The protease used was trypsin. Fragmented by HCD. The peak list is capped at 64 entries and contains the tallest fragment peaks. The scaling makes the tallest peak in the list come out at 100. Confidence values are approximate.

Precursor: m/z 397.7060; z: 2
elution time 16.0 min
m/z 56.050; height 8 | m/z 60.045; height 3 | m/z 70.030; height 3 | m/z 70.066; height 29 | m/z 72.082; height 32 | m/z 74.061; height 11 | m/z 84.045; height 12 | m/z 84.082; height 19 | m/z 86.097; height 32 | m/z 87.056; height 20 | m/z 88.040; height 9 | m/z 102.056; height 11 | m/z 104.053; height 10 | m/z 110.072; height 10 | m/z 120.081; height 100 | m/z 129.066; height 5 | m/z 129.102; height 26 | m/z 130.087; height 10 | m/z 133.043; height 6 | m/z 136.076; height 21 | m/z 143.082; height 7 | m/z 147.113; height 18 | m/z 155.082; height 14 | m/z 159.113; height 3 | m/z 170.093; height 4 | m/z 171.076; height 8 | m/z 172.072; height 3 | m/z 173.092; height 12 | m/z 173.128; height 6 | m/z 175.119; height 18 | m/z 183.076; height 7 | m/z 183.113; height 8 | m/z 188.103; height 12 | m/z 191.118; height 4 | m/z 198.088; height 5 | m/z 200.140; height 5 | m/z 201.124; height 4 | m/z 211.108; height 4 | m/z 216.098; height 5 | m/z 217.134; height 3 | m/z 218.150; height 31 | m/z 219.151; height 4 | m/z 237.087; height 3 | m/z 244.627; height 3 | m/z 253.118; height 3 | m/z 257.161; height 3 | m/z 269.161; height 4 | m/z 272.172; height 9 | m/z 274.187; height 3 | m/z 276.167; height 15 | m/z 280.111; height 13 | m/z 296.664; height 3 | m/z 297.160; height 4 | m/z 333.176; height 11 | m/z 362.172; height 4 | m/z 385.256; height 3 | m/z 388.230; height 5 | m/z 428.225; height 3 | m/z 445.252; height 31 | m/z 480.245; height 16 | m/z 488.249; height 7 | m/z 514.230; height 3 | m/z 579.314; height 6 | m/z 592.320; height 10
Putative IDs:
1. NTVFEGK (prob. 40%)
2. NVTFEGK (prob. 30%)
3. another sequence or form (prob. 30%)
Two adjacent residues could be the other way round.
Annotation (best match):
72.082,imm(V)
74.061,imm(T)
84.045,imm(E-H2O)
84.082,imm(K-NH3)
87.056,a1
102.056,imm(E)
120.081,imm(F)
129.102,y1-H2O
130.087,y1-NH3
147.113,y1
188.103,a2
198.088,b2-H2O
216.098,b2
333.176,y3
480.245,y4
579.314,y5